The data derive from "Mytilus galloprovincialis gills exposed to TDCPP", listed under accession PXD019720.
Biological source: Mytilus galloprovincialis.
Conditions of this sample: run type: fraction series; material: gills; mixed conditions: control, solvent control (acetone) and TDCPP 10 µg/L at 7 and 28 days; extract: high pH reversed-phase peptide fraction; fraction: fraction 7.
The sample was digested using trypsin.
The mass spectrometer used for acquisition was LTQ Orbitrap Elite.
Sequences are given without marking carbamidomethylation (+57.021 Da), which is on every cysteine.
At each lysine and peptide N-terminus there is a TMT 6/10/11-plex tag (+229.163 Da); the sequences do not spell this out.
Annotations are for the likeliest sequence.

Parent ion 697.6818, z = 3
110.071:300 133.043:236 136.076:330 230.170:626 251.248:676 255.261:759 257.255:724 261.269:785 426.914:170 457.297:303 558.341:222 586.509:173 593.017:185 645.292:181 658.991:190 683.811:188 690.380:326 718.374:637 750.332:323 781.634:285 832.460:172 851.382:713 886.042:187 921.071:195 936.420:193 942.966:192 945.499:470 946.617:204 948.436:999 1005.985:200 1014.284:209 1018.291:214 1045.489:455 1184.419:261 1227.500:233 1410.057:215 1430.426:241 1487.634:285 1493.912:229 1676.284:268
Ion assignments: y9 at 948.436; y8 at 851.382; b5 at 718.374; cleaved tag at 230.170; b7 at 945.499; y10 at 1045.489; a5 at 690.380; y7 at 750.332; b3 at 457.297; immonium C(cam) at 133.043; b4 at 558.341
Candidates:
  GGLTCLNTPPTGPGFGCR [good]
Modifications: only the fixed ones
Bonds covered: 8 of 17
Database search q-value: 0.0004
Protein: NADH dehydrogenase (Ubiquinone) flavoprotein 2 (MGAL_10B070252, A0A8B6BNZ8)
Observed mass: 2090.024 Da